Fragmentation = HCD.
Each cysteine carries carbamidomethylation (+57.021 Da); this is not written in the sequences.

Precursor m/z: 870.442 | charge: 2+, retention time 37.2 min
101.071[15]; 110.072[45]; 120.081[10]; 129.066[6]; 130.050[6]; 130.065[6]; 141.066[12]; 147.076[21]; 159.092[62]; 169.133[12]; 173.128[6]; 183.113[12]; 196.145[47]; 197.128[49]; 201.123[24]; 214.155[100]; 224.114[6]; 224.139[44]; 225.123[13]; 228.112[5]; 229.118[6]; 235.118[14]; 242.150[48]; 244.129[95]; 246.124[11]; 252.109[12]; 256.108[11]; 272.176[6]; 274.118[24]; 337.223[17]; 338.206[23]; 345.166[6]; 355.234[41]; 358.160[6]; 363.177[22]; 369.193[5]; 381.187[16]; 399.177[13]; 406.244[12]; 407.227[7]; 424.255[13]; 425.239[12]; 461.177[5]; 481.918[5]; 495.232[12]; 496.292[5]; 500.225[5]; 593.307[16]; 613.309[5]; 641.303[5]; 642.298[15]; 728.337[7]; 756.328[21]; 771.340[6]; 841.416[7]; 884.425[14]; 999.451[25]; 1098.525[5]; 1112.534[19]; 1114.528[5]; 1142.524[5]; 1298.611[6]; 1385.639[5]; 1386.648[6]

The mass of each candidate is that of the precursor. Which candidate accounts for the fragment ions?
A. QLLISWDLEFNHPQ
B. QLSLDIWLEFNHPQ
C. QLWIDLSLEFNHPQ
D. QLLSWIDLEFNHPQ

D, sequence QLLSWIDLEFNHPQ.

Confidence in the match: 0.99
Ion assignments: 101.071 a1; 110.072 imm H; 120.081 imm F; 129.066 y1-H2O; 130.050 y1-NH3; 147.076 y1; 159.092 imm W; 173.128 internal LS-CO; 183.113 internal LS-H2O; 201.123 internal LS; 214.155 a2; 224.114 internal NH-CO; 224.139 b2-H2O; 225.123 b2-NH3; 229.118 internal ID; 235.118 internal HP; 242.150 b2; 244.129 y2; 246.124 internal SW-CO; 252.109 internal NH; 256.108 internal SW-H2O; 274.118 internal SW; 337.223 b3-H2O; 338.206 b3-NH3; 355.234 b3; 358.160 internal DLE; 363.177 y3-H2O; 381.187 y3; 399.177 internal FNH; 424.255 b4-H2O; 425.239 b4-NH3; 495.232 y4; 500.225 y8^2; 641.303 y10-NH3^2; 642.298 y5; 771.340 y6; 884.425 y7; 999.451 y8; 1112.534 y9; 1298.611 y10; 1385.639 y11; 1386.648 y11 13C